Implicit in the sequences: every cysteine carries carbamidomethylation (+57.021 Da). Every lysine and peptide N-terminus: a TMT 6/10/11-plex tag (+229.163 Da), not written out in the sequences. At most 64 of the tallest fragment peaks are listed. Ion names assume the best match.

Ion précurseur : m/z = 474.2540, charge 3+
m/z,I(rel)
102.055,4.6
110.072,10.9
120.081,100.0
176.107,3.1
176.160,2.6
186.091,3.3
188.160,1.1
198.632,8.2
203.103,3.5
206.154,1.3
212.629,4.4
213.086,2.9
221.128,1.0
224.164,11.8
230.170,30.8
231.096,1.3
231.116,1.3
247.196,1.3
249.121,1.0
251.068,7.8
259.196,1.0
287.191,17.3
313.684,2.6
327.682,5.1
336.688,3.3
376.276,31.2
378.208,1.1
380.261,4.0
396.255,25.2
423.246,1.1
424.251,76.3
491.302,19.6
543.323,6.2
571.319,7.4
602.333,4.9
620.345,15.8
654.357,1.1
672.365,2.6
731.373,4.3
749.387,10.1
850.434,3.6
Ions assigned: 102.06 -> imm(E), 110.07 -> imm(H), 120.08 -> imm(F), 203.10 -> internal TE-CO, 212.63 -> b2(2+), 213.09 -> internal TE-H2O, 221.13 -> internal FT-CO, 230.17 -> cleaved tag, 231.10 -> internal TE, 249.12 -> internal FT, 259.20 -> a1, 287.19 -> b1, 327.68 -> b4-H2O(2+), 336.69 -> b4(2+), 376.28 -> y1, 396.26 -> a2, 424.25 -> b2, 491.30 -> y2, 543.32 -> a3, 571.32 -> b3, 602.33 -> y3-H2O, 620.35 -> y3, 654.36 -> b4-H2O, 672.37 -> b4, 731.37 -> y4-H2O, 749.39 -> y4, 850.43 -> y5
Best candidate: GHFTEEDK (99%)
Calculated mass: 1419.7400 Da
Precursor error: +0.1 ppm
Matched intensity: 89%
Backbone bonds with an ion: 7 of 7

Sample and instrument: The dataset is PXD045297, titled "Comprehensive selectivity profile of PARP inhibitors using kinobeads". Sample species: Homo sapiens. Sample details: material: lysate mix of HEK293, K-562, HepG2 cells and placenta; method: kinobeads pull-down, TMT labelled. Peptides were generated by digestion with trypsin.